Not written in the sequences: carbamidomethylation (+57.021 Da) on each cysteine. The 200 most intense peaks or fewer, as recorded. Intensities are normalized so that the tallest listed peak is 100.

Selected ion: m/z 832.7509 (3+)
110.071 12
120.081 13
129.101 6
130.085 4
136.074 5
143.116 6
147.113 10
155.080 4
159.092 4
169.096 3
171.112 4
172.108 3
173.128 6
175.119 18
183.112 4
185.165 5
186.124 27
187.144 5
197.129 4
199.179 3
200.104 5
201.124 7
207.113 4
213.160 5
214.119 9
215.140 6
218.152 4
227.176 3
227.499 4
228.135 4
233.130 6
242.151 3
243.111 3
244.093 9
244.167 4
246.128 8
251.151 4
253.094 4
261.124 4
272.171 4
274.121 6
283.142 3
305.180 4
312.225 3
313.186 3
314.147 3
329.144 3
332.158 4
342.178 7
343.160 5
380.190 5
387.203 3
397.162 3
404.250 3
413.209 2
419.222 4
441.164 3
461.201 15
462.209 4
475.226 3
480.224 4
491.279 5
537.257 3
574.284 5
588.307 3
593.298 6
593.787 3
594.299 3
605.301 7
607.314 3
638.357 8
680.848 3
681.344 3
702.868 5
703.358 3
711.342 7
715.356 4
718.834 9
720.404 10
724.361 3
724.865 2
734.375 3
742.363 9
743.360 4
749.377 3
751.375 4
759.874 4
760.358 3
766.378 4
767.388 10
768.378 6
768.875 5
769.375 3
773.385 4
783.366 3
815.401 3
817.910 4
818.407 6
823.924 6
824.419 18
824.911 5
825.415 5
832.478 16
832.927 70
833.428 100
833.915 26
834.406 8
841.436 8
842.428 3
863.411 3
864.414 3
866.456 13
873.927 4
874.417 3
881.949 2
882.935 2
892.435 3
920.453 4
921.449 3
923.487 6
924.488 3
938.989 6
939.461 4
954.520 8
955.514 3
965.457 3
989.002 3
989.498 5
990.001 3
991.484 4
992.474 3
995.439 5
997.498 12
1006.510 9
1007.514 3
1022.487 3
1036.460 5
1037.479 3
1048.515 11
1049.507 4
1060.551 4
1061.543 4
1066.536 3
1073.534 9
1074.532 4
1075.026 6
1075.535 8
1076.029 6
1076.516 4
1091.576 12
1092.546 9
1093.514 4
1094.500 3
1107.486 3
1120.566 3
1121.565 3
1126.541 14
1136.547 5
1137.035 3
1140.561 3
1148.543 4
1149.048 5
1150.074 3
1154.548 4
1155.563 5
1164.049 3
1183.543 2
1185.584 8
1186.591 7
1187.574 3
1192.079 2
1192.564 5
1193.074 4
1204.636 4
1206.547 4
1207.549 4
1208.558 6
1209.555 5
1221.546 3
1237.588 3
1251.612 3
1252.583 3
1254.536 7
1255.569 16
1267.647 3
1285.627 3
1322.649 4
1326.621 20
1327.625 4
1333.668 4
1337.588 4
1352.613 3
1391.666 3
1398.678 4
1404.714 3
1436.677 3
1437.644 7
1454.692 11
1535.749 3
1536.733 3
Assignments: 175.119 y1 +R, 475.226 y5, 588.307 y6 +L, 773.385 y8 +NA, 387.203 y8²⁺, 920.453 y9 +F, 991.484 y10 +A, 1048.515 y11 +G, 1185.584 y12 +H, 593.298 y12²⁺, 1398.678 y14 +NV, 1535.749 y15 +H, 768.378 y15²⁺, 817.910 y16²⁺ +V, 881.949 y17²⁺ +Q, 989.002 y19²⁺ +TL, 1148.543 y22²⁺ +FGD, 1192.079 y23²⁺ +S, 201.124 b2 +LS, 734.375 b7, 759.874 y15-NH3²⁺, 1066.536 y21-NH3²⁺, 183.112 b2-H2O, 173.128 a2, 110.071 H immonium, 120.081 F immonium, 768.875 y15²⁺ iso1, 769.375 y15²⁺ iso2, 818.407 y16²⁺ iso1, 921.449 y9 iso1, 989.498 y19²⁺ iso1, 990.001 y19²⁺ iso2, 1149.048 y22²⁺ iso1, 1186.591 y12 iso1
Best hit: LSFGDTLQVHNVHGAFNALGGADR, very likely, 90%
Elemental formula: C109H166N34O34; Theoretical neutral mass: 2495.2306 Da; Precursor mass error: +0.1 ppm; Explained intensity: 15%; Bond coverage: 15 of 23; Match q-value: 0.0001; Order not shown by the fragments: F3-D5, T6-L7, N11-V12, N17-A18, G20-D23

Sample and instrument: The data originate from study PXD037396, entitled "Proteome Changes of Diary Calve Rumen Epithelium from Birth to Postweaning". Species sampled: Bos taurus. The proteins had been digested by trypsin. Fragmentation by HCD; spectra measured on Q Exactive HF.